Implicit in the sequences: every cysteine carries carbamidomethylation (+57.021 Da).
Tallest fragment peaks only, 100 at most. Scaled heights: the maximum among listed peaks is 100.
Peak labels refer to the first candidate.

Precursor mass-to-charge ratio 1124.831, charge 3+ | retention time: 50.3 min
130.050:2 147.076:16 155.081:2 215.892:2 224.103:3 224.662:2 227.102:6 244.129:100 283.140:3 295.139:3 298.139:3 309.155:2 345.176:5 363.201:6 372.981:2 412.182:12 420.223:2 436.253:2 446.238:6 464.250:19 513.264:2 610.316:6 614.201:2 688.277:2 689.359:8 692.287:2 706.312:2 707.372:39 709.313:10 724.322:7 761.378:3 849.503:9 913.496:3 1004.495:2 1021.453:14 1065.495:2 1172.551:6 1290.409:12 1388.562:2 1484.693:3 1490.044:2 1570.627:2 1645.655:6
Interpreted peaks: {"y_1": 147.076, "y_2": 244.129, "y_3": 345.176, "y_5": 513.264, "y_6": 610.316, "y_7": 707.372, "y_10": 1004.495, "b_13": 1388.562, "b_16": 1645.655, "y_1-NH3": 130.050, "y_2-NH3": 227.102, "y_7-H2O": 689.359, "y_8-NH3": 761.378, "int PG": 155.081, "int PGQ": 283.140, "int AEP": 298.139, "int APPP": 363.201, "int PGQE": 412.182, "int PPPAT": 464.250}
Candidate: LEEGVASDEEEAEGAEPGSAPGQEPEAPPPATPQ, probability 90%
Modifications: none
Molecular formula: C141H214N36O60
Share of listed intensity explained: 71%
Bonds covered: 9 of 33
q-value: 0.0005
Organism: Mus musculus
Observed mass: 3371.471 Da
Order taken from the database: L1-E13, G14-E16, P17-E24, P25-A27, P30-A31

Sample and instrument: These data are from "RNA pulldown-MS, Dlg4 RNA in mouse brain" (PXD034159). The sample originates from Mus musculus. The sample: material: brain lysate; extract: RNA pulldown eluate (biotin elution). Proteins were cut into peptides with trypsin. Instrument | Q Exactive HF.